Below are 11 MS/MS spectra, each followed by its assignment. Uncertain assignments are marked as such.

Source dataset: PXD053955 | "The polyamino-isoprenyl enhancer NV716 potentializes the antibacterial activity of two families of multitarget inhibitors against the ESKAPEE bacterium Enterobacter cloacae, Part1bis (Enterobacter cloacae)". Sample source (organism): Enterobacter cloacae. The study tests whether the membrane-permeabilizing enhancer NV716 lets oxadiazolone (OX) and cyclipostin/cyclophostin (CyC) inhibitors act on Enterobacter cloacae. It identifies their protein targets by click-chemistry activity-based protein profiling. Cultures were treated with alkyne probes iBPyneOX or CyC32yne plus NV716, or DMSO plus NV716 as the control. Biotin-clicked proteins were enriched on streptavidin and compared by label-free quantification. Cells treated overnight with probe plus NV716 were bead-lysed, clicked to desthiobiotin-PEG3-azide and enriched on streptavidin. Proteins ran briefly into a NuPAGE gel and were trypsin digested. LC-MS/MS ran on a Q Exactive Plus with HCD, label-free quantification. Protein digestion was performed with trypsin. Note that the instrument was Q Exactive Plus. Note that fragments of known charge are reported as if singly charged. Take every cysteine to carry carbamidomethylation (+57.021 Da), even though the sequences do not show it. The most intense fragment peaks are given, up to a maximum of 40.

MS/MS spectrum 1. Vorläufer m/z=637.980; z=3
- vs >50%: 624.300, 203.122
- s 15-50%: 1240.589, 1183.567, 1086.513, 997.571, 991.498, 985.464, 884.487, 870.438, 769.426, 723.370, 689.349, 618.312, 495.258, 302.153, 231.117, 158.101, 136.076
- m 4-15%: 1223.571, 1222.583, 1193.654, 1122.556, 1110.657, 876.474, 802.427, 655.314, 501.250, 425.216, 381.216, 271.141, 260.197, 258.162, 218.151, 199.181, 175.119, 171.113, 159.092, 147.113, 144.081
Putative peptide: unidentified

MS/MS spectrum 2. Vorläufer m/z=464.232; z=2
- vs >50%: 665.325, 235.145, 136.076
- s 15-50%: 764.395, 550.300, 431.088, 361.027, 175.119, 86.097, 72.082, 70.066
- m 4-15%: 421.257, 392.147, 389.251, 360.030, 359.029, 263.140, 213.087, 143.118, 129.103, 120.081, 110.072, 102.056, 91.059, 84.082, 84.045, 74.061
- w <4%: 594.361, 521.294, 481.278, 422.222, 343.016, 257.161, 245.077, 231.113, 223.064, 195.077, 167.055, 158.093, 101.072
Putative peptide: YVDEFVR, probability 95%
Modifications: none
Monoisotopic mass: 926.4498 Da
Source protein: AMP nucleosidase (amn, A0ABD0BYE1)
Residues: 209-215
Residues the ladder does not order: F5-V6
Ions assigned:
72.08	V immonium
84.05	E-H2O immonium
102.06	E immonium
120.08	F immonium
136.08	Y immonium
158.09	y1-NH3
175.12	y1
235.15	a2
245.08	internal DE
257.16	y2-NH3
263.14	b2
392.15	internal DEF
421.26	y3
550.30	y4
665.33	y5
764.40	y6

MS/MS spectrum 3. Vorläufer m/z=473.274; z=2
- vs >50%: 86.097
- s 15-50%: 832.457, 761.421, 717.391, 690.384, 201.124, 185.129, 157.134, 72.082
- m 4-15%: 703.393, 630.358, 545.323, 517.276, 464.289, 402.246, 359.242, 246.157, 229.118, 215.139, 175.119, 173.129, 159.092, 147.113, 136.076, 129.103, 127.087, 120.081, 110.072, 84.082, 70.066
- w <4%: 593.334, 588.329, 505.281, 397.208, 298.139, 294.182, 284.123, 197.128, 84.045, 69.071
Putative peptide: IAAPEGLFK, probability 98%
Modifications: none
Monoisotopic mass: 944.5331 Da
Source protein: PhzF family phenazine biosynthesis protein (HWQ14_21625, A0A7H8UKD9)
Residues: 128-136
Residues the ladder does not order: G6-L7
Ions assigned:
70.07	P immonium
84.05	E-H2O immonium
84.08	K-NH3 immonium
86.10	L/I immonium
120.08	F immonium
129.10	y1-H2O
147.11	y1
157.13	a2
185.13	b2
284.12	internal PEG
294.18	y2
298.14	internal APE
397.21	internal PEGL
464.29	y4
593.33	y5
690.38	y6
761.42	y7
832.46	y8

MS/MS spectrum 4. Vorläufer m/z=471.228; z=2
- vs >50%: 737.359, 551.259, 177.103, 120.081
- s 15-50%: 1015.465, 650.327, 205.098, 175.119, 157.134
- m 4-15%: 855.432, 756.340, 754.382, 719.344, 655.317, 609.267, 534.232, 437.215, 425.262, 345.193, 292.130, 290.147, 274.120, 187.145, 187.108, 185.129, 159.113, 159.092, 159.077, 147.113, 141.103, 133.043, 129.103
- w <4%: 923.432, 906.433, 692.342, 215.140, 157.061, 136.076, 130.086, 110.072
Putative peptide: GFSVNFDR, probability 98%
Modifications: none
Monoisotopic mass: 940.4403 Da
Source protein: Cytidylate kinase (cmk, A0A330GGU2)
Residues: 166-173
Residues the ladder does not order: G1-F2
Ions assigned:
120.08	F immonium
159.11	internal SV-CO
175.12	y1
177.10	a2
187.11	internal SV
205.10	b2
274.12	b3-H2O
290.15	y2
292.13	b3
437.22	y3
534.23	y4-NH3
551.26	y4
650.33	y5
719.34	y6-H2O
737.36	y6

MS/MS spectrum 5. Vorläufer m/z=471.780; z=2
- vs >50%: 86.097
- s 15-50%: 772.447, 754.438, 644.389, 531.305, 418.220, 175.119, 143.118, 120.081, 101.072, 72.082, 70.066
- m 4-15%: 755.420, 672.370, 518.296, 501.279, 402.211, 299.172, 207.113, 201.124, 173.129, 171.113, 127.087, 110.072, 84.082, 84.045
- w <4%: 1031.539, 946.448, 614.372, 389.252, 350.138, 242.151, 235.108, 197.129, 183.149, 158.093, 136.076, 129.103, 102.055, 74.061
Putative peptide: GLQLIGWR, probability 95%
Modifications: none
Monoisotopic mass: 941.5447 Da
Residues the ladder does not order: G1-L2, G6-W7
Ions assigned:
84.05	Q-NH3 immonium
86.10	L/I immonium
101.07	Q immonium
143.12	a2
158.09	y1-NH3
171.11	b2
175.12	y1
242.15	internal LQ
299.17	b3
418.22	y3
531.31	y4
644.39	y5
755.42	y6-NH3
772.45	y6

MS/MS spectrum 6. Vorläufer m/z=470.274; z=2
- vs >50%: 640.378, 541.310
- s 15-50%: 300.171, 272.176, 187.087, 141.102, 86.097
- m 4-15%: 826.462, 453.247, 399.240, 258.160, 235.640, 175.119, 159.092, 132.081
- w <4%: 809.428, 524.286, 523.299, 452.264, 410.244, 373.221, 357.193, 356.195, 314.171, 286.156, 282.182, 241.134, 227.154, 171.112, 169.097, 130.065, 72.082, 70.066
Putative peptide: LWVAPPTR, probability 98%
Modifications: none
Monoisotopic mass: 938.5338 Da
Residues the ladder does not order: P6-T7
Ions assigned:
70.07	P immonium
72.08	V immonium
86.10	L/I immonium
141.10	internal AP-CO
159.09	W immonium
169.10	internal AP
171.11	internal VA
175.12	y1
235.64	y4++
258.16	y2-H2O
272.18	a2
286.16	internal WV
300.17	b2
356.20	y3-NH3
357.19	internal WVA
373.22	y3
399.24	b3
452.26	b4-H2O
453.25	y4-NH3
523.30	y5-H2O
524.29	y5-NH3
541.31	y5
640.38	y6
809.43	y7-NH3
826.46	y7

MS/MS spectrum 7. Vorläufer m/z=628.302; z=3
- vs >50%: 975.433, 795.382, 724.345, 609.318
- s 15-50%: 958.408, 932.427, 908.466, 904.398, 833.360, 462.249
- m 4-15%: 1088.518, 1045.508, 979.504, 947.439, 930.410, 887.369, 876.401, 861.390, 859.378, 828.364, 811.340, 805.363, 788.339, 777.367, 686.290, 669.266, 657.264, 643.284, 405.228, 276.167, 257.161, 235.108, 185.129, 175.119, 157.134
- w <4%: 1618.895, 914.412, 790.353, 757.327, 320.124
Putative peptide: none found

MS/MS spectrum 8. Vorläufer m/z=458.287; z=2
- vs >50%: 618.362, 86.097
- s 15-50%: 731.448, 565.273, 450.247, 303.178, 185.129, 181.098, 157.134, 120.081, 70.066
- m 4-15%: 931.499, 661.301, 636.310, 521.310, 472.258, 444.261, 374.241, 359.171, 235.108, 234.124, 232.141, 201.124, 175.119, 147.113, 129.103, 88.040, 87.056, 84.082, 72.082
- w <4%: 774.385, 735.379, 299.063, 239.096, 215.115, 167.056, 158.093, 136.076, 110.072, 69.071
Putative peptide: AIIPFGGIK, probability 95%
Modifications: none
Monoisotopic mass: 914.5589 Da
Residues the ladder does not order: A1-I2, G6-I8
Ions assigned:
70.07	P immonium
84.08	K-NH3 immonium
86.10	L/I immonium
120.08	F immonium
129.10	y1-H2O
147.11	y1
157.13	a2
185.13	b2
359.17	internal PFGG
374.24	y4
472.26	internal PFGGI
521.31	y5
618.36	y6
731.45	y7

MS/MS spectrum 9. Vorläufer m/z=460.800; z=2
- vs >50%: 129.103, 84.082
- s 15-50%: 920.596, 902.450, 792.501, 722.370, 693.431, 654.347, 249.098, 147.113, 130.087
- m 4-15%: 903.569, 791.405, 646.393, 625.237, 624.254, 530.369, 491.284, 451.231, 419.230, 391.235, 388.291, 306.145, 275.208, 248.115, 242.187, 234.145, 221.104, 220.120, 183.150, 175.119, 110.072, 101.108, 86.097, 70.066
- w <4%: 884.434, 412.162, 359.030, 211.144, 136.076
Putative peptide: KVYAALKK, probability 95%
Modifications: none
Monoisotopic mass: 919.5855 Da
Source protein: Pyruvate dehydrogenase E1 component (aceE, A0A330GE00)
Residues: 369-376
Residues the ladder does not order: none
Ions assigned:
84.08	K-NH3 immonium
86.10	L/I immonium
101.11	a1
129.10	y1-H2O
130.09	y1-NH3
136.08	Y immonium
147.11	y1
211.14	b2-NH3
275.21	y2
306.15	internal YAA
388.29	y3
391.24	b3
419.23	internal YAAL
530.37	y5
646.39	b6
693.43	y6
792.50	y7
920.60	p

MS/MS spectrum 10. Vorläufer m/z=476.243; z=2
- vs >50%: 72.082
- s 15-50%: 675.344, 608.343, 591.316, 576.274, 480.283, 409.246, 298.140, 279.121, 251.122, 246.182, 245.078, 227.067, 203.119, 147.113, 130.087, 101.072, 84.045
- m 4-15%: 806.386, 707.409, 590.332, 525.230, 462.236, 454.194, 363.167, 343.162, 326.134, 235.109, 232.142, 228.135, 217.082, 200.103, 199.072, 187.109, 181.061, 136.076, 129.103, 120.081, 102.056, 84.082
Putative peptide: EDVQAYVK, probability 99%
Modifications: none
Monoisotopic mass: 950.4709 Da
Residues the ladder does not order: E1-D2
Ions assigned:
72.08	V immonium
84.05	E-H2O immonium
84.08	K-NH3 immonium
101.07	Q immonium
102.06	a1
129.10	y1-H2O
130.09	y1-NH3
136.08	Y immonium
147.11	y1
200.10	internal QA
217.08	a2
227.07	b2-H2O
228.14	internal VQ
235.11	internal AY
245.08	b2
246.18	y2
326.13	b3-H2O
343.16	internal DVQ
363.17	internal QAY
409.25	y3
454.19	b4-H2O
462.24	internal VQAY
480.28	y4
525.23	b5-H2O
591.32	y5-NH3
608.34	y5
707.41	y6

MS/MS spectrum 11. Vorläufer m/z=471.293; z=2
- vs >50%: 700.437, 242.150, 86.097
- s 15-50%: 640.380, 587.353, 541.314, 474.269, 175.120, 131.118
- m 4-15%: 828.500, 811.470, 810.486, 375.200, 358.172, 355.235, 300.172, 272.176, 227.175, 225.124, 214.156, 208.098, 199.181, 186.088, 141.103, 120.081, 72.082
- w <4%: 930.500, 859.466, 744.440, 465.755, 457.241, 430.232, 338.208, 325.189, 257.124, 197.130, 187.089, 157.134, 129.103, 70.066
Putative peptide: LQIIVAER, probability 98%
Modifications: none
Monoisotopic mass: 940.5706 Da
Source protein: Cell division topological specificity factor (minE, A0A270V3M4)
Residues: 22-29
Residues the ladder does not order: A6-E7
Ions assigned:
72.08	V immonium
86.10	L/I immonium
175.12	y1
199.18	internal II-CO
214.16	a2
225.12	b2-NH3
227.18	internal II
242.15	b2
338.21	b3-NH3
355.24	b3
358.17	y3-NH3
375.20	y3
457.24	y4-NH3
474.27	y4
587.35	y5
700.44	y6
810.49	y7-H2O
811.47	y7-NH3
828.50	y7